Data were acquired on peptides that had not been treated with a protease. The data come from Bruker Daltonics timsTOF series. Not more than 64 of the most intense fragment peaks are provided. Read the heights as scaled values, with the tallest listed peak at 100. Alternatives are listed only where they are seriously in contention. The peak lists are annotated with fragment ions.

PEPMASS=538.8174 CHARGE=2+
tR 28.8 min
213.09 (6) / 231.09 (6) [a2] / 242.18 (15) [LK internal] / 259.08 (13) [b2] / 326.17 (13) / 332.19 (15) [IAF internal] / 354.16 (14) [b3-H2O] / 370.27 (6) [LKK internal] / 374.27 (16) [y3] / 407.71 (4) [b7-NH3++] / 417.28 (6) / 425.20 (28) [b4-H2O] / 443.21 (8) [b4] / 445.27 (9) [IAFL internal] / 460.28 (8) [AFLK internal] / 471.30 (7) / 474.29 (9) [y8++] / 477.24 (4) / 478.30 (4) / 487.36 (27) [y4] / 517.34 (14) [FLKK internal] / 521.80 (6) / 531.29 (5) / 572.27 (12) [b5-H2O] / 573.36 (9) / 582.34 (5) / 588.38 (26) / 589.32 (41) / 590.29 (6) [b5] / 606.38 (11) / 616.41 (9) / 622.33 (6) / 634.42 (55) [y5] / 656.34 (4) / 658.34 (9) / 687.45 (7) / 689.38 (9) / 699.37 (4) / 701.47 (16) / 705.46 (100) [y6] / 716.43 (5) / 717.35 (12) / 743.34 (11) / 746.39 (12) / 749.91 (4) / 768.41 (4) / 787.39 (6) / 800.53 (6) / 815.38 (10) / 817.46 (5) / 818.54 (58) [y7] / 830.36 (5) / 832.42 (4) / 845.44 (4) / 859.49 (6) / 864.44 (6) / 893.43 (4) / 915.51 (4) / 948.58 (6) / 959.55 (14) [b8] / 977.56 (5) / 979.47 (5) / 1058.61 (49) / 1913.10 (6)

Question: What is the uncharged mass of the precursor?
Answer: Computed: 1075.620 Da. Method: (m/z − 1.00728) × 2.

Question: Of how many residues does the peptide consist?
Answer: Its length is 9 residues.

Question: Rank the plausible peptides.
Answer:
1) EEIAFLKKV (prob. 0.99)

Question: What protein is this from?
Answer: Desmin (DES, P17661), residues 234 to 242.